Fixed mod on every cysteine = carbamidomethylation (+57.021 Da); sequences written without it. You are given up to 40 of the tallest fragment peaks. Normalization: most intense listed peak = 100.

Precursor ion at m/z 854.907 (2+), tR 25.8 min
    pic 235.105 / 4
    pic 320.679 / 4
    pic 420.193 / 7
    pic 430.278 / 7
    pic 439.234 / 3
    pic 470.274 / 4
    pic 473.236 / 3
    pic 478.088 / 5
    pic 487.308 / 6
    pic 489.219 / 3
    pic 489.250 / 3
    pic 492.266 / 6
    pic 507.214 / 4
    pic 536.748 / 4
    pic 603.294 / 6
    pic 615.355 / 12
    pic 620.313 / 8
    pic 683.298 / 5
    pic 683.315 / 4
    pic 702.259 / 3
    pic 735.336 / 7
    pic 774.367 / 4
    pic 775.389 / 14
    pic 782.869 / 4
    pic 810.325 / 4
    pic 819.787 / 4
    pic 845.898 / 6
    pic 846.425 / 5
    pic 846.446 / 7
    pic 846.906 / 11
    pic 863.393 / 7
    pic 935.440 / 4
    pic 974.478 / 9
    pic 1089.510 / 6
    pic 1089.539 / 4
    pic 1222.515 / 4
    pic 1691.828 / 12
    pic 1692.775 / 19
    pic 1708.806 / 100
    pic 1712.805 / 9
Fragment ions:
430.278: y4
487.308: y5 +G
615.355: y6 +Q
775.389: y7 +C
846.425: y8 +A
974.478: y9 +Q
1089.510: y10 +D
235.105: b2 +YA
420.193: b4 +GQ
507.214: b5 +S
620.313: b6 +L
735.336: b7 +D
863.393: b8 +Q
1222.515: b11 +ACQ
470.274: y5-17
536.748: y10-17^2+
489.219: b5-18
845.898: p-18^2+
1708.806: p
Possible peptides:
#1 YAGQSLDQACQGAIAR | 0.99
Modified residues: only the fixed ones | Explained intensity: 64% | Bond coverage: 10 of 15 | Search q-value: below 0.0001 | Organism: Caulobacter vibrioides | Precursor neutral mass: 1707.799 Da | Residues the ladder does not order: Y1-A2, G3-Q4, A13-R16

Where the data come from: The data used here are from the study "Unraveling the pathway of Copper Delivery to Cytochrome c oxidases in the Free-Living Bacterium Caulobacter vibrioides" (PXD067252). organism=Caulobacter vibrioides NA1000. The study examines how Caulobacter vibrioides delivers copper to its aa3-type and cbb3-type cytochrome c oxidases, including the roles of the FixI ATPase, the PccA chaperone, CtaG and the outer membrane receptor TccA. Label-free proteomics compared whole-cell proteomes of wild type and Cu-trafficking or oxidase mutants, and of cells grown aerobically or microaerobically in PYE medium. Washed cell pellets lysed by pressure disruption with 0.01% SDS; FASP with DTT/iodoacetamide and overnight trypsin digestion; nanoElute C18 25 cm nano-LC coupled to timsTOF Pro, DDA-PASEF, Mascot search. The sample: strain: NA1000; material: whole cells. The proteins had been digested by trypsin. Data acquired on timsTOF Pro.